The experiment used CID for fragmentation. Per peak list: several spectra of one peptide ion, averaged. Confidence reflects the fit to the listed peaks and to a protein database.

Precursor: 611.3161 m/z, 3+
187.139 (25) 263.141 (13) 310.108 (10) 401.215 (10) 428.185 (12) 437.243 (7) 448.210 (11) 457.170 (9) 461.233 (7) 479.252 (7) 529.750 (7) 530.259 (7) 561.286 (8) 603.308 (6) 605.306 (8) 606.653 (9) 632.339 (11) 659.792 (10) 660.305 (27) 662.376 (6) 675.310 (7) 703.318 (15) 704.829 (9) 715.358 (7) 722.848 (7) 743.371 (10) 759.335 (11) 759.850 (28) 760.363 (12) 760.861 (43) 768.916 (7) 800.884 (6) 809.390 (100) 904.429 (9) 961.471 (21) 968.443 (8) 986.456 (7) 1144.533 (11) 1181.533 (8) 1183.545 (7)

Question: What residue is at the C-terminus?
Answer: The residue is lysine (K).

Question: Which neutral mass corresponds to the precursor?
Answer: 1830.926 Da, i.e. (m/z − 1.00728) × 3.

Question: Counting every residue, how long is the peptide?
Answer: It contains 17 residues.

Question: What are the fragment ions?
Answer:
187.139 → a2
437.243 → int. VLSH
448.210 → y3
561.286 → y4
605.306 → precursor-H2O+++
632.339 → y5
659.792 → y12++
703.318 → y13++
743.371 → y6-NH3
759.850 → y14++
760.363 → y6
800.884 → y15-NH3++
809.390 → y15++
904.429 → y8
961.471 → y9
1181.533 → y11
1183.545 → b12-NH3

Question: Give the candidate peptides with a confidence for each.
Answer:
1) TLVLSHGYGGSQAIWDK [99%]